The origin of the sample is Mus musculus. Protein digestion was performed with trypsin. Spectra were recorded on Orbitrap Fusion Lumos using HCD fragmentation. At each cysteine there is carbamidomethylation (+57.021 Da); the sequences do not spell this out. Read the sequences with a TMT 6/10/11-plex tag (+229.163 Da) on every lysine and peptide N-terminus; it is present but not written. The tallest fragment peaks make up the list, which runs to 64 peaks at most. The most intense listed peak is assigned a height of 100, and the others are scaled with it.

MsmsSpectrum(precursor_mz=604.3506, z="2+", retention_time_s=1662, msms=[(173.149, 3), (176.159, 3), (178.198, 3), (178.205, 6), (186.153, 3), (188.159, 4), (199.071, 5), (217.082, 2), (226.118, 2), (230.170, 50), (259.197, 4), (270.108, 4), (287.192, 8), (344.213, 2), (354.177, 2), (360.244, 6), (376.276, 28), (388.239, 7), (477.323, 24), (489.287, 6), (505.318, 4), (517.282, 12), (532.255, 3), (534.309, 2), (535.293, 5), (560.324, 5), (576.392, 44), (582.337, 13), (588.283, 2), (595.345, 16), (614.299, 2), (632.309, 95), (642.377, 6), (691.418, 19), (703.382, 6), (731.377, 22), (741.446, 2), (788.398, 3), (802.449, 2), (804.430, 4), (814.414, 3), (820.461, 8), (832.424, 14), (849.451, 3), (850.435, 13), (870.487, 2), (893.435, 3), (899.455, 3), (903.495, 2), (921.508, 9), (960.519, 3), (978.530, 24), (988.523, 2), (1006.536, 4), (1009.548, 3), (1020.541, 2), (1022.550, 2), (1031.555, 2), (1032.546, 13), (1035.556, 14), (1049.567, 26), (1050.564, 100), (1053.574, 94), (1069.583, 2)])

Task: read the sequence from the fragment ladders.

The precursor sits at m/z 604.3506 with charge 2+, so the neutral mass is 1206.687 Da.

The y series is read from the C-terminus and starts from water plus a proton (19.018):
y1 376.276: +357.258 = K(+229.16)
y2 477.323: +101.047 = T
y3 576.392: +99.069 = V
y4 691.418: +115.026 = D
y5 820.461: +129.043 = E
y6 921.508: +101.047 = T
Beyond the last y ion, up to the whole peptide (MH+): 286.19 = G with the terminal +229.16

b ladder, read from the N-terminal end, beginning with a proton (1.007):
b1 287.192: +286.185 = G with the terminal +229.16
b2 388.239: +101.047 = T
b3 517.282: +129.043 = E
b4 632.309: +115.027 = D
b5 731.377: +99.068 = V
b6 832.424: +101.047 = T
Going from the last b ion to the whole peptide (MH+ minus water): 357.26 = K(+229.16)

The peptide that matches is GTEDVTK, with a calculated mass of 1206.686 Da.

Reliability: 99%
Fragment annotation: y1 +K (376.276); y2 +T (477.323); y3 +V (576.392); y4 +D (691.418); y5 +E (820.461); y6 +T (921.508); b1 +G (287.192); b2 +T (388.239); b3 +E (517.282); b4 +D (632.309); b5 +V (731.377); b6 +T (832.424); y5-H2O (802.449); y6-H2O (903.495); b4-H2O (614.299); b6-H2O (814.414); a1 (259.197); a2 (360.244); a3 (489.287); a5 (703.382); a6 (804.430); parent-H2O++ (595.345); intact tag (230.170)